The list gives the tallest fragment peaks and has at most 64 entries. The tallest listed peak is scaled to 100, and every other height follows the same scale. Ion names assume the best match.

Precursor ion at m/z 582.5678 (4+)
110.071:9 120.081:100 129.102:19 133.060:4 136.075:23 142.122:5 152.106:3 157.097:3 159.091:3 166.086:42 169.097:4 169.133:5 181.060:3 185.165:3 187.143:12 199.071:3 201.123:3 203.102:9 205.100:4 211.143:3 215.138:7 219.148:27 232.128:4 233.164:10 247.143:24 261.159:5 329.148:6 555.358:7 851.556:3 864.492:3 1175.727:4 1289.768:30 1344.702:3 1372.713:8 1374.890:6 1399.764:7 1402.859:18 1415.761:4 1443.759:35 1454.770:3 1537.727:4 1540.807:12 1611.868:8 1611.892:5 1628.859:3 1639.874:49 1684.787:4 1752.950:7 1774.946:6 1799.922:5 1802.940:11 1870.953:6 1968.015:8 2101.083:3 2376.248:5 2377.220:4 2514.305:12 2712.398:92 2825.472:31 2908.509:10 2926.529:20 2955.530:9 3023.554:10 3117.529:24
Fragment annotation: 120.081: immonium F, 166.086: y1, 219.148: a2, 247.143: b2, 136.075: immonium Y, 110.071: immonium H, 1968.015: y17, 1870.953: y16, 329.148: y2, 1799.922: y15
ID: FVIPALQVAHFQRSHAPVYF - 0.90
Elemental formula: C113H163N29O25
Calculated mass: 2326.2375 Da
Matched intensity: 30%
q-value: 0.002

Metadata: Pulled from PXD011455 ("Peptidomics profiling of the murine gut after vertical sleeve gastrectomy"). Species sampled: Mus musculus. Conditions of this sample: extract: 80% acetonitrile supernatant, HLB solid phase extraction, reduced and alkylated peptides. Protease treatment was omitted before the peptides were measured. The peptides were measured on Q Exactive.